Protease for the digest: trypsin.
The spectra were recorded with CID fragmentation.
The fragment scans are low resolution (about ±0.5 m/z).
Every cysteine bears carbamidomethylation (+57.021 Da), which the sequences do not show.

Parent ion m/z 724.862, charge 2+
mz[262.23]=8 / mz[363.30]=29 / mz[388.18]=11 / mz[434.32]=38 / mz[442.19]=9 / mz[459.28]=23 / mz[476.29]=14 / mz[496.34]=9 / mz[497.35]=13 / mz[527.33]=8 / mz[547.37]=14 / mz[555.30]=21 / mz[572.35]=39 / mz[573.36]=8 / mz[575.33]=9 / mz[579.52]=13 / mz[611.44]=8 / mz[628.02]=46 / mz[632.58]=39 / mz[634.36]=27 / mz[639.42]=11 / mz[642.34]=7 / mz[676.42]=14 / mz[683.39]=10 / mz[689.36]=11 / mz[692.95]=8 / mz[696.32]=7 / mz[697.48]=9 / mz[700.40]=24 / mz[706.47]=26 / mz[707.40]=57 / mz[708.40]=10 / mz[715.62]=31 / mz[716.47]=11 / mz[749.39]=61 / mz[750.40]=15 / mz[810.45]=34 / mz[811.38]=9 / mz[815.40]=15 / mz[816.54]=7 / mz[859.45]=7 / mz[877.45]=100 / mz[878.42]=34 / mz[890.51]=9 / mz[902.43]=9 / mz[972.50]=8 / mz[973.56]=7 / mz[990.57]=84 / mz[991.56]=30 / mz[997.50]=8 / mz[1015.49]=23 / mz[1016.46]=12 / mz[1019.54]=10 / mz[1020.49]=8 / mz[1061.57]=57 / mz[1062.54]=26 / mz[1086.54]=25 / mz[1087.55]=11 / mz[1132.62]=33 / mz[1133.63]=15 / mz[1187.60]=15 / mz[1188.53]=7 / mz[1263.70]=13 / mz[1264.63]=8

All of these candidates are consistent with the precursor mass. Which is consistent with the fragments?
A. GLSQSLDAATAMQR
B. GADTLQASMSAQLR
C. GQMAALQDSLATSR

It's C: GQMAALQDSLATSR. Matched b and y ions by option: 4 for A, 3 for B and 22 for C.

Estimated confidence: 0.99
Fragment annotation:
877.45 → y8
990.57 → y9
749.39 → y7
1061.57 → y10
632.58 → y12^2+
572.35 → b6
434.32 → y4
878.42 → y8 M+1
1132.62 → y11
715.62 → p-H2O^2+
991.56 → y9 M+1
363.30 → y3
634.36 → y6
1062.54 → y10 M+1
1086.54 → b11
700.40 → b7
1015.49 → b10
459.28 → b5
555.30 → b6-NH3
815.40 → b8
750.40 → y7 M+1
1133.63 → y11 M+1
1187.60 → b12
547.37 → y5
1263.70 → y12
1016.46 → b10 M+1
1087.55 → b11 M+1
388.18 → b4
683.39 → b7-NH3
442.19 → b5-NH3
902.43 → b9
972.50 → y9-H2O
262.23 → y2
1264.63 → y12 M+1
573.36 → b6 M+1
997.50 → b10-H2O
859.45 → y8-H2O
696.32 → y13^2+
1188.53 → b12 M+1
816.54 → b8 M+1